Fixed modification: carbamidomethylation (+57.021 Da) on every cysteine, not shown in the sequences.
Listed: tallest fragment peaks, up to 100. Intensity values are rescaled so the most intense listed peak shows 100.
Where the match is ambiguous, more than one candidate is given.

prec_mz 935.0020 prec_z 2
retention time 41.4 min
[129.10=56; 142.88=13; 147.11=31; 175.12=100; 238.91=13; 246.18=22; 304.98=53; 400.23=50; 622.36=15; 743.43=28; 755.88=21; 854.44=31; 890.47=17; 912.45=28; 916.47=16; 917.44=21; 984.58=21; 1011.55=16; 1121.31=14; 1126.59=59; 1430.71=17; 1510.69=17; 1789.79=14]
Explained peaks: 147.11 (y1), 246.18 (y2), 743.43 (y7), 400.23 (b3), 912.45 (b9), 1126.59 (b11), 755.88 (b15(2+)), 129.10 (y1-18)
Best match: KRDPGSVGDTIPSAELVK
Conf.: probable, 90%
Calculated mass: 1868.0003 Da
Precursor mass error: -5.8 ppm
Bonds covered: 6 of 17
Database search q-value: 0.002
Protein: Proteasome activator complex subunit 4 (Psme4, Q5SSW2)
Residues: 1741-1758
Species: Mus musculus

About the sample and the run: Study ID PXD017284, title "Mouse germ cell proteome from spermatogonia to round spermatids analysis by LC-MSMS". The sample derives from Mus musculus. The sample: material: male germ cells; fraction: fraction 2. The protease here was trypsin. Setup: Q Exactive HF, HCD.